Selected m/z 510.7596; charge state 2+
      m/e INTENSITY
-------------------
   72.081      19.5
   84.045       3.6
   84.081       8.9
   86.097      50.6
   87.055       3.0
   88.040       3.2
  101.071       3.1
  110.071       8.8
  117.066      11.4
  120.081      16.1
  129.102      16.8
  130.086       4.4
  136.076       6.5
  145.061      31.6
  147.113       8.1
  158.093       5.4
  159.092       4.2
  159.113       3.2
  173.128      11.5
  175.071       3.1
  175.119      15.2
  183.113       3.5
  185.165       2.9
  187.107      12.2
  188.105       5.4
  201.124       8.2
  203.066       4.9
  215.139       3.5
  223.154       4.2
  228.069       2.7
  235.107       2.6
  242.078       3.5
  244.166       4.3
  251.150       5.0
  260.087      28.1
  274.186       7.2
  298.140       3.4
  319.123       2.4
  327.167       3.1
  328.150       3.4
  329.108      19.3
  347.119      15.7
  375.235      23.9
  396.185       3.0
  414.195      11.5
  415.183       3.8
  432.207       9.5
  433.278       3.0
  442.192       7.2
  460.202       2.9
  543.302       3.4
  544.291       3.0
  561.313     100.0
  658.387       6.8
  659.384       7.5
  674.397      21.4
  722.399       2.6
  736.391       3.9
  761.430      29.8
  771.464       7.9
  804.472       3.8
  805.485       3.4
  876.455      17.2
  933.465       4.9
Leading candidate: SGDSIWTVR
Estimated confidence: 0.99
PTMs: none
Chemical formula: C44H69N13O15
Calculated mass: 1019.5036 Da
Mass error: +1.0 ppm
Share of listed intensity explained: 70%
Cleavages seen: 7 of 8
Measured neutral mass: 1019.505 Da
Stretches of unproven order: S1-G2
Fragment matches: y1 (175.12), y2 (274.19), y3 (375.24), y4 (561.31), y5 (674.40), y6 (761.43), y7 (876.46), b2 (145.06), b3 (260.09), b4 (347.12), b5 (460.20), y1-17 (158.09), y4-18 (543.30), y4-17 (544.29), b3-18 (242.08), b4-18 (329.11), b5-18 (442.19), a2 (117.07), a4 (319.12), a5 (432.21), internal SI-28 (173.13), internal DS-28 (175.07), internal SI-18 (183.11), internal SI (201.12), internal DS (203.07), imm V (72.08), imm L/I (86.10), imm D (88.04), imm W (159.09)

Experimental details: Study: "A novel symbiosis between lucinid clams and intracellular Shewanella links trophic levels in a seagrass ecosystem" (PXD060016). Gill proteins extracted in SDT buffer and digested with trypsin by FASP; 800 ng of peptides separated on a 75 cm C18 column with a 140 min gradient; Q Exactive HF data-dependent top-15 HCD acquisition. Sample details: organism: Loripes orbiculatus with symbionts (Candidatus Thiodiazotropha taylori, Shewanella sp.); material: gill tissue; setting: intertidal seagrass sediment. Digestion: trypsin. Spectra from Q Exactive HF, fragmentation method HCD.